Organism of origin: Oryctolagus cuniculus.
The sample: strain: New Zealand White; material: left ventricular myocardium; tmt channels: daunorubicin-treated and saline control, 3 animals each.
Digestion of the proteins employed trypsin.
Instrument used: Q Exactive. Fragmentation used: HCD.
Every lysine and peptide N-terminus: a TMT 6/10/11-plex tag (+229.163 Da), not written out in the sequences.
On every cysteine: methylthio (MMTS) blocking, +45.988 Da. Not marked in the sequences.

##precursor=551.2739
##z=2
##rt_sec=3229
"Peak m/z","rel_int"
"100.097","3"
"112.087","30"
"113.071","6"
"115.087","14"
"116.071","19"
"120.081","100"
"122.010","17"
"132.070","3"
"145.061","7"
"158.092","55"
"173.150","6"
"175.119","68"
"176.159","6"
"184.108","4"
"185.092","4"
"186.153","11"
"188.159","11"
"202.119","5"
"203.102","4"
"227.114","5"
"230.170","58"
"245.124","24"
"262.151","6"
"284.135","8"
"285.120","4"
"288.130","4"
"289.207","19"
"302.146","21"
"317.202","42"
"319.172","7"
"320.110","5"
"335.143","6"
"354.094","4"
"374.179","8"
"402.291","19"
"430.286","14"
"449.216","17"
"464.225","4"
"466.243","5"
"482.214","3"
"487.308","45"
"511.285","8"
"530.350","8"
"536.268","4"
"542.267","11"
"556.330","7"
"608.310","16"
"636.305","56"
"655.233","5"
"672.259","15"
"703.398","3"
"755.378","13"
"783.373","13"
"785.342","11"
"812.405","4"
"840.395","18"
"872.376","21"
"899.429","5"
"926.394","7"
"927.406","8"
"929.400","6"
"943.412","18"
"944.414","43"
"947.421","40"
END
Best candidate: SIGCFGSR
Probability: 99%
Also possible: -
Monoisotopic mass: 1100.5310 Da
Error: +2.1 ppm
Intensity explained: 68%
Backbone bonds with an ion: 7 of 7
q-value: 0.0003
Protein match: Plakophilin-2 (PKP2, A0A5F9CBV1)
Protein's organism: Oryctolagus cuniculus
Measured neutral mass: 1100.533 Da
Fragment assignments: immonium F (120.081) | y1 (175.119) | intact tag (230.170) | b4 (636.305) | y1-17 (158.092) | b3 (487.308) | b1 (317.202) | immonium R-17 (112.087) | y2-17 (245.124) | y3-17 (302.146) | a1 (289.207) | a2 (402.291) | b6 (840.395) | y4-17 (449.216) | a4 (608.310) | y6 (672.259) | b2 (430.286) | b5 (783.373) | a5 (755.378) | y7 (785.342) | precursor-18^2 (542.267) | y3 (319.172) | GS internal (145.061) | y2 (262.151) | y6-17 (655.233) | y4 (466.243) | IGC internal (320.110) | GCF internal (354.094) | a6 (812.405)